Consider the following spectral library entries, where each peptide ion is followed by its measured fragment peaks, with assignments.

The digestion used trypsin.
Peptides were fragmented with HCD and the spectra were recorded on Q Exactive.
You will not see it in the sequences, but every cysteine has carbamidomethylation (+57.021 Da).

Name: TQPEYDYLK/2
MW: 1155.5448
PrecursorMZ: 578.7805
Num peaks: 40
110.07 7
114.13 31
119.08 100
120.08 30
129.10 25 y1-H2O
130.09 10 y1-NH3
136.08 21 immonium Y
147.11 20 y1
167.06 10
178.05 8
195.08 43
199.11 12
212.10 15 b2-H2O
227.10 29
228.13 12
230.11 50 b2
233.13 8
239.09 8
251.10 9
260.20 7 y2
261.12 12
279.10 9
279.13 25
299.06 7
299.17 7 a3
355.07 10
356.07 12
390.17 11 PEY internal
423.26 18 y3
442.16 10 YDY internal
464.22 13 y7++
505.19 41 PEYD internal
538.29 11 y4
640.26 19
668.25 20 PEYDY internal
701.35 20 y5
753.35 11
781.34 8 PEYDYL internal
830.39 12 y6
927.44 62 y7
ID confidence: 99%

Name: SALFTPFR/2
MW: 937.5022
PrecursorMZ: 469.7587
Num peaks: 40
110.07 22
112.09 10 immonium R-NH3
115.09 13
120.08 68 immonium F
129.10 17
131.08 57 a2
133.09 43
136.08 20
143.12 16
147.11 12
156.08 14
157.13 28
159.08 39 b2
175.12 54 y1
177.11 25
187.14 15
207.85 14
207.90 12
215.14 10
233.16 33
272.16 24 b3
286.14 15
349.67 12
371.23 20
372.23 78
402.21 26 y3-NH3
419.24 45 y3
476.26 10
515.32 10
520.29 64
561.26 14
649.34 20 y5-H2O
667.35 100 y5
698.32 15
752.42 12
753.43 12
780.44 28 y6
781.43 20
797.37 12
910.46 10
ID confidence: 95%

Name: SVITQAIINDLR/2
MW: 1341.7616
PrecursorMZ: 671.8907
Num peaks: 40
119.08 8
120.08 6
136.08 7
159.11 83 a2
175.12 26 y1
187.11 88 b2
187.14 13 IT-CO internal
195.08 5
197.13 10 IT-H2O internal
200.10 5 QA internal
212.10 5 TQ-H2O internal
215.14 24 IT internal
230.11 26 TQ internal
255.17 8
288.20 99 y2
300.19 21 b3
301.15 22 TQA internal
313.19 4 QAI internal
325.19 9 ITQ-H2O internal
343.16 5 IND internal
343.20 8 ITQ internal
383.23 11 b4-H2O
401.24 11 b4
403.23 6 y3
414.23 13 ITQA internal
462.77 8 y8-H2O++
469.24 4
500.24 4 y4-NH3
517.27 26 y4
582.32 7 b6-H2O
600.33 9 b6
630.36 55 y5
743.44 67 y6
814.48 100 y7
924.53 5 y8-H2O
925.51 15 y8-NH3
942.54 47 y8
1026.55 5 y9-NH3
1043.58 79 y9
1156.66 20 y10
ID confidence: 99%

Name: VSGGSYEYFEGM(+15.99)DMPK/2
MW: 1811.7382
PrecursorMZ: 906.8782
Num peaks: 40
120.08 12 immonium F
129.10 16 y1-H2O
136.08 69 immonium Y
145.06 13 SG internal
147.11 12 y1
159.11 34 a2
187.11 29 b2
202.08 27 SGG internal
208.14 14
223.11 13 SY-CO internal
226.12 17 b3-H2O
226.15 22 y2-H2O
244.16 100 y2
251.10 11 SY internal
271.10 40
289.11 21 SGGS internal
293.11 31 YE internal
301.15 12 b4
319.14 11
342.18 12
370.17 19 b5-H2O
375.20 39 y3
406.17 15
434.17 22
488.21 12
490.23 23 y4
563.21 22
630.29 31 y6-CH4SO
662.27 13 b7-H2O
694.29 52 y6
695.28 19
726.27 12
759.33 18 y7-CH4SO
823.32 31 y7
970.40 51 y8
1069.46 44 y9-CH4SO
1133.46 63 y9
1198.51 37 y10-CH4SO
1262.49 26 y10
1361.56 16 y11-CH4SO
ID confidence: 99%